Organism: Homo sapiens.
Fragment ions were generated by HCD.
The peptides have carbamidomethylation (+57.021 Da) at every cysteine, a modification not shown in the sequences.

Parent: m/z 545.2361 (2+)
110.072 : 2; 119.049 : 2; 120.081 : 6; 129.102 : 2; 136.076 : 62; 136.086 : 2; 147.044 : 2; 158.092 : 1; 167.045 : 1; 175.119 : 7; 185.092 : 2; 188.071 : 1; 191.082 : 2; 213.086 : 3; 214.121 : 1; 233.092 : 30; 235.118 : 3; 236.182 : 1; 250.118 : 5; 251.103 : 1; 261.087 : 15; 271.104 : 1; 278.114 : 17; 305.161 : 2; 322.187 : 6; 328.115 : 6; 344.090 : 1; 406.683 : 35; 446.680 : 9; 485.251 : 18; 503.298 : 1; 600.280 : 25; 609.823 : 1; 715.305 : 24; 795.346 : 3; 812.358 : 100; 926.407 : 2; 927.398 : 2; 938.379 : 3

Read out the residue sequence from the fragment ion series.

The precursor has m/z 545.2361 and charge 2+, which gives a neutral mass of 1088.458 Da.

The y ions, taken from the C-terminus, build up from water plus a proton (19.018):
y1 175.119: +156.101 = R
y2 322.187: +147.068 = F
y3 485.251: +163.064 = Y
y4 600.280: +115.029 = D
y5 715.305: +115.025 = D
y6 812.358: +97.053 = P
y7 926.407: +114.049 = N
Between the last y ion and the whole peptide (MH+): 163.06 = Y

The peptide matched here is YNPDDYFR; its mass is calculated as 1088.456 Da.

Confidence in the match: high, 99%
Fragment ions:
120.08: F immonium
136.08: Y immonium
158.09: y1-NH3+
175.12: y1+
185.09: int. PD-CO
213.09: int. PD
250.12: a2+
261.09: b2-NH3+
278.11: b2+
305.16: y2-NH3+
322.19: y2+
328.12: int. PDD
406.68: y6++
485.25: y3+
600.28: y4+
715.31: y5+
812.36: y6+
926.41: y7+